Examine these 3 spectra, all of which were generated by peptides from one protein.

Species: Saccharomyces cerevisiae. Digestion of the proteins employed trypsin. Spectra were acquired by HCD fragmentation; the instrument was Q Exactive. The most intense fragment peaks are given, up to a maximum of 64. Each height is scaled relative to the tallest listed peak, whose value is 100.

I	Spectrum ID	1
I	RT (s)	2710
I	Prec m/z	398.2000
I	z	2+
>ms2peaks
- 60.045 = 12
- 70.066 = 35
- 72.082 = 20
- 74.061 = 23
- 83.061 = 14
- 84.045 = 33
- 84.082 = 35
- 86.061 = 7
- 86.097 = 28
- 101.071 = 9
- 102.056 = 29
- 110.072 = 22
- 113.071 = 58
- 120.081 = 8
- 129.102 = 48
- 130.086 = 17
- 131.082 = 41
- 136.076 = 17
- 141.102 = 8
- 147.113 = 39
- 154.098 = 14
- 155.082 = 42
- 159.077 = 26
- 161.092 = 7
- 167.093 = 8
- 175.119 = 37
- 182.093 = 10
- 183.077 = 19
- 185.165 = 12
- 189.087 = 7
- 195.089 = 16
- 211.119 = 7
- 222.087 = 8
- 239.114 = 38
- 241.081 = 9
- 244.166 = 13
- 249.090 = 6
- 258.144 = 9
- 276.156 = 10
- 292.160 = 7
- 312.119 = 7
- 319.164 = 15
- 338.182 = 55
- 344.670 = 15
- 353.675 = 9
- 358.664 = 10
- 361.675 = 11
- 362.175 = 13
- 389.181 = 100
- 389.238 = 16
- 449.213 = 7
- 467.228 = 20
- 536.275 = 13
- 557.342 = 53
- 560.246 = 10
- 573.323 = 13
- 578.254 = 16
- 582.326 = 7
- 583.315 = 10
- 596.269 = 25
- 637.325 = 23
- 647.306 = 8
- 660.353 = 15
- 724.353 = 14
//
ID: ASTM[Oxidation]LEK [0.99]
Annotated peaks: y1 147.113, y2 276.156, y3 389.238, y4 536.275, y5 637.325, y5++ 319.164, y6 724.353, b2 159.077, y1-H2O 129.102, y1-NH3 130.086, y2-H2O 258.144, y5-CH4SO 573.323, y6-CH4SO 660.353, y6-H2O++ 353.675, a2 131.082, internal TM[Oxidation]L 362.175, immonium S 60.045, immonium T 74.061, immonium E-H2O 84.045, immonium K-NH3 84.082, immonium L/I 86.097, immonium E 102.056

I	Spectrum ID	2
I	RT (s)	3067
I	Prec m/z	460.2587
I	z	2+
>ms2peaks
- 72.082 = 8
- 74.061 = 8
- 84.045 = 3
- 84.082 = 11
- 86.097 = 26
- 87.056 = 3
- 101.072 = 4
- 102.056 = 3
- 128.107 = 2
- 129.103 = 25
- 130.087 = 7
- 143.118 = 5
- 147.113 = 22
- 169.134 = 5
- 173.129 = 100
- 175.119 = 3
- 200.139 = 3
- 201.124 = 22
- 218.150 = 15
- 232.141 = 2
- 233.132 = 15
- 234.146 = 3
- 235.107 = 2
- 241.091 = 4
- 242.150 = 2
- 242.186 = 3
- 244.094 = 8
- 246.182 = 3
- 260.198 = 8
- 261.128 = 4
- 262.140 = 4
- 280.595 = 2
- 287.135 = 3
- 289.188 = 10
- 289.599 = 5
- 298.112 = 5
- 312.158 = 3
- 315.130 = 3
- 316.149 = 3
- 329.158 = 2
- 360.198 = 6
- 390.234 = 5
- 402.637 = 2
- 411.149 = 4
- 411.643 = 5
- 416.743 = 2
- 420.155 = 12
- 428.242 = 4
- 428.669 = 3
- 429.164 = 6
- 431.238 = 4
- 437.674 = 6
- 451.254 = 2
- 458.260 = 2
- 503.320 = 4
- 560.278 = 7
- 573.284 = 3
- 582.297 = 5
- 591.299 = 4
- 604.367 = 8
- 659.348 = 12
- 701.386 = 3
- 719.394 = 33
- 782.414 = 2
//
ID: SIDTLKDK [0.99]
Annotated peaks: y1 147.113, y2 262.140, y3 390.234, y4 503.320, y5 604.367, y6 719.394, y6++ 360.198, y7++ 416.743, b2 201.124, b3 316.149, y1-H2O 129.103, y1-NH3 130.087, y6-H2O 701.386, a2 173.129, prec-H2O++ 451.254, internal LK 242.186, internal DTLK 458.260, immonium T 74.061, immonium K-NH3 84.082, immonium L/I 86.097

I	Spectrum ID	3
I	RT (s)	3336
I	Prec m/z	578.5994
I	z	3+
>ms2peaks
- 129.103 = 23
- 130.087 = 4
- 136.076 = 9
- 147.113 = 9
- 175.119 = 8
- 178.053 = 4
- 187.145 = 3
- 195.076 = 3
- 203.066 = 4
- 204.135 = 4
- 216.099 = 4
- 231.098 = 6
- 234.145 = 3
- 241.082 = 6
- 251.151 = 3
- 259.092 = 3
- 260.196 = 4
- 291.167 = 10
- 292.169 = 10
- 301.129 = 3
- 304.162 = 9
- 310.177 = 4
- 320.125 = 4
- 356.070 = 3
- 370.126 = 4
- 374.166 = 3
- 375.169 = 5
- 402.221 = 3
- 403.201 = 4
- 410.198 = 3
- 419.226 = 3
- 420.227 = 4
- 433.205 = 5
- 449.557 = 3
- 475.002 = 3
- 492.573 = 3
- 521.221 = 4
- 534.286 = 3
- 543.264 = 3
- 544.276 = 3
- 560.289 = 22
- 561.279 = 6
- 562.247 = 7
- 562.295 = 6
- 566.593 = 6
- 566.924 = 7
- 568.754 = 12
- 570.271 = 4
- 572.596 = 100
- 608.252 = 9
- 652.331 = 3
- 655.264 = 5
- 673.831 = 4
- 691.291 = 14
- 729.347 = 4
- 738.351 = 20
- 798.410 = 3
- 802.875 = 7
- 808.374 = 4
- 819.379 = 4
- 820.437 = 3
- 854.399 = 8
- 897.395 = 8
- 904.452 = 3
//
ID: EEEERLEKEEEER [0.99]
Annotated peaks: y1 175.119, y2 304.162, y3 433.205, y4 562.247, y5 691.291, y6 819.379, y6++ 410.198, y10++ 673.831, y10+++ 449.557, y11++ 738.351, y11+++ 492.573, y12++ 802.875, b2 259.092, y11-H2O++ 729.347, b2-H2O 241.082, b3-H2O 370.126, b5-H2O 655.264, b7-H2O 897.395, a2 231.098, prec-H2O+++ 572.596

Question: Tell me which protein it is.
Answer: Eukaryotic translation initiation factor 5B (FUN12, P39730).

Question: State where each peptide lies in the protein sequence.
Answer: EEEERLEKEEEER (192-204), ASTMLEK (795-801), SIDTLKDK (971-978).

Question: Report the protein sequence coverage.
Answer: covered=28; length=1002 residues; coverage=3%